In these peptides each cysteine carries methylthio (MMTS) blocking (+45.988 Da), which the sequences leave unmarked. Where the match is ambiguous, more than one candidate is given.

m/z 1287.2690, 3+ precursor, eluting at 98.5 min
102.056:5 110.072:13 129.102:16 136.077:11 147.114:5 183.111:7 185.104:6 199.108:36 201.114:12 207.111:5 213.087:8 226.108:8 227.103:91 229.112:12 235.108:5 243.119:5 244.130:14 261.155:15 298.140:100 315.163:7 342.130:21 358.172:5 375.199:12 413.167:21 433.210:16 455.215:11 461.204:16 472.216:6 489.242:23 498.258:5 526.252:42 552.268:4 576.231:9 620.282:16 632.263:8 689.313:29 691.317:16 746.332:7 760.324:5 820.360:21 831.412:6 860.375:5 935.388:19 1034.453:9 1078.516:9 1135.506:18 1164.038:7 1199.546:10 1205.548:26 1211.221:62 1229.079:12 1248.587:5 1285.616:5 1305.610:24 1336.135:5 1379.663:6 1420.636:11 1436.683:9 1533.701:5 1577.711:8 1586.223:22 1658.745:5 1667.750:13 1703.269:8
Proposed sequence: LDPEAYGNQNSTITAEHIEDKLDGLTVDEAMNNNK 0.99
Elemental formula: C161H255N45O63S
Precursor error: -0.1 ppm
Matched intensity: 76%
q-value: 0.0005
Neutral mass: 3858.785 Da
Annotated peaks: 102.056 (imm(E)), 110.072 (imm(H)), 129.102 (y1-H2O), 136.077 (imm(Y)), 147.114 (y1), 199.108 (internal PE-CO), 207.111 (internal AY-CO), 213.087 (internal DP), 227.103 (internal PE), 235.108 (internal AY), 244.130 (y2-NH3), 261.155 (y2), 298.140 (internal PEA), 342.130 (internal DPE), 358.172 (y3-NH3), 375.199 (y3), 413.167 (internal DPEA), 455.215 (b4), 461.204 (internal PEAY), 472.216 (y4-NH3), 489.242 (y4), 498.258 (a5), 526.252 (b5), 620.282 (y5), 632.263 (internal PEAYGN), 689.313 (b6), 691.317 (y6), 746.332 (b7), 820.360 (y7), 831.412 (y15 2+), 860.375 (b8), 935.388 (y8), 1034.453 (y9), 1078.516 (y19 2+), 1135.506 (y10), 1164.038 (b21 2+), 1229.079 (y22 2+), 1248.587 (y11), 1285.616 (y23 2+), 1305.610 (y12), 1336.135 (y24 2+), 1379.663 (y25 2+), 1420.636 (y13), 1436.683 (y26 2+), 1533.701 (y14), 1577.711 (y29-NH3 2+)

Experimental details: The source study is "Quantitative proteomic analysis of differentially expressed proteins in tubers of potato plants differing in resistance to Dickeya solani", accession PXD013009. Sample species: Solanum tuberosum. Experimental condition: material: tuber tissue. Proteins were subjected to digestion with trypsin. The data come from Q Exactive.